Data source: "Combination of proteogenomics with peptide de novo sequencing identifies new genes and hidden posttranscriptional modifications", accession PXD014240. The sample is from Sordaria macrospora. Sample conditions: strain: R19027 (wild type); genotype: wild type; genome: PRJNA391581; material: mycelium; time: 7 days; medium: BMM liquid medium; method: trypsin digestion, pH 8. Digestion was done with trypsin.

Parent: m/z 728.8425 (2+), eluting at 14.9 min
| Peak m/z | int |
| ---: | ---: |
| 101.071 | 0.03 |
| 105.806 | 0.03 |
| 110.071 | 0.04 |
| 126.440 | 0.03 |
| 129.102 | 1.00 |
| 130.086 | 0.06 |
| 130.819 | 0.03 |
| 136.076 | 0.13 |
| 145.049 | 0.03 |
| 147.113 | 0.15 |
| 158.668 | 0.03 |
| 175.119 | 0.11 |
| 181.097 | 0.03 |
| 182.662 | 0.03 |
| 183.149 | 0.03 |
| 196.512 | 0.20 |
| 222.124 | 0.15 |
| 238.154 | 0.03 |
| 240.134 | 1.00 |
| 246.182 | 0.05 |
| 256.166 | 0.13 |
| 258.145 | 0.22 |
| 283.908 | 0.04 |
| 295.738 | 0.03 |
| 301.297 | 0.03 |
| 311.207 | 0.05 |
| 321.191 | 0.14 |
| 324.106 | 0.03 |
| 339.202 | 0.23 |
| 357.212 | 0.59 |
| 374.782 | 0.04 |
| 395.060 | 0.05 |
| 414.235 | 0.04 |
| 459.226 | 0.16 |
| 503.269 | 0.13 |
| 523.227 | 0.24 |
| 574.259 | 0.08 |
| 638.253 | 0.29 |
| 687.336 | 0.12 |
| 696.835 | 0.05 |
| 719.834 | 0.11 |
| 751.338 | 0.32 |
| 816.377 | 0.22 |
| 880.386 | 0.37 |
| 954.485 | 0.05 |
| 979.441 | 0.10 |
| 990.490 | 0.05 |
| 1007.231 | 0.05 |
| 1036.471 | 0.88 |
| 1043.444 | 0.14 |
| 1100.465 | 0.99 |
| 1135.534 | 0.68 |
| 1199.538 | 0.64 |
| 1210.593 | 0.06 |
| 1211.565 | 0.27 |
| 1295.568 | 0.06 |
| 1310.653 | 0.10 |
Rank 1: EKVGYEIDNM[+15.9949]SR - near certain
Chemical formula: C60H97N17O23S | Precursor error: +2.8 ppm | Source protein: 26S proteasome regulatory subunit RPN2 (SMACR_08623, A0A8S8ZDR2) | Precursor neutral mass: 1455.670 Da
Assigned peaks: 240.134 b2-H2O; 1100.465 y9; 1036.471 y9-CH4SO; 1135.534 y10-CH4SO; 1199.538 y10; 357.212 b3; 880.386 y7; 751.338 y6; 638.253 y5; 523.227 y4; 339.202 b3-H2O; 258.145 b2; 459.226 y4-CH4SO; 1043.444 y8; 136.076 imm Y; 687.336 y6-CH4SO; 719.834 precursor-H2O++; 175.119 y1; 979.441 y8-CH4SO; 574.259 y5-CH4SO; 696.835 precursor-CH4SO++; 414.235 b4